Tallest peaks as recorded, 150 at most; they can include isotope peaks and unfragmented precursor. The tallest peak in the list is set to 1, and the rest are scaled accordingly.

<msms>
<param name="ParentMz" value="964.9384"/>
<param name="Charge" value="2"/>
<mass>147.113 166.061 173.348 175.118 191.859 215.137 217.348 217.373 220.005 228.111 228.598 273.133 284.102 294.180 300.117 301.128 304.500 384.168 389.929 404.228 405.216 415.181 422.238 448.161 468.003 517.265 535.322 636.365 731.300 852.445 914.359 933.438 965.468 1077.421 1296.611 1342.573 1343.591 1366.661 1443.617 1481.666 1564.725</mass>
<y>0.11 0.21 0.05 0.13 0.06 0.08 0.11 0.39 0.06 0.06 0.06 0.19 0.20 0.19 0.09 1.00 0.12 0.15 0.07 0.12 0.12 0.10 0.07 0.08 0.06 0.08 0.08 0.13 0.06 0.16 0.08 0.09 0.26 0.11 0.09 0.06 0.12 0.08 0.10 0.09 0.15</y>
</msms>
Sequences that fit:
#1 YHM(+15.99)DASGEAVSETLQFK | confident
Monoisotopic mass: 1927.8622 Da
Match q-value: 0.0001
Organism: Homo sapiens
Order not shown by the fragments: Y1-H2, A5-V10, S11-E12
Marked peaks: y1 at 147.113 | internal TL at 215.137 | a2 at 273.133 | y2 at 294.180 | b2 at 301.128 | y3-H2O at 404.228 | y3-NH3 at 405.216 | y3 at 422.238 | b3 at 448.161 | y4 at 535.322 | y5 at 636.365 | y7 at 852.445 | b9-CH4SO at 914.359 | b10 at 1077.421 | y13 at 1366.661

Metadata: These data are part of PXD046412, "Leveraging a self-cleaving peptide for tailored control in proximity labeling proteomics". Taxonomy: Homo sapiens. The study tests a T2A self-cleaving peptide and a non-cleavable mutant as matched controls for TurboID proximity labeling, so that the protein of interest is present in both experimental and control setups. It is applied to find interactors of the glucocorticoid receptor and the SARS-CoV-2 nucleocapsid and NSP7 proteins in doxycycline-inducible human cells. The sample: material: cells; extract: streptavidin pull-down of biotinylated proteins. Enzymatic digestion was performed using trypsin. Spectrometer: Q Exactive HF. Fragments with a clear isotope pattern were recalculated as singly charged ions.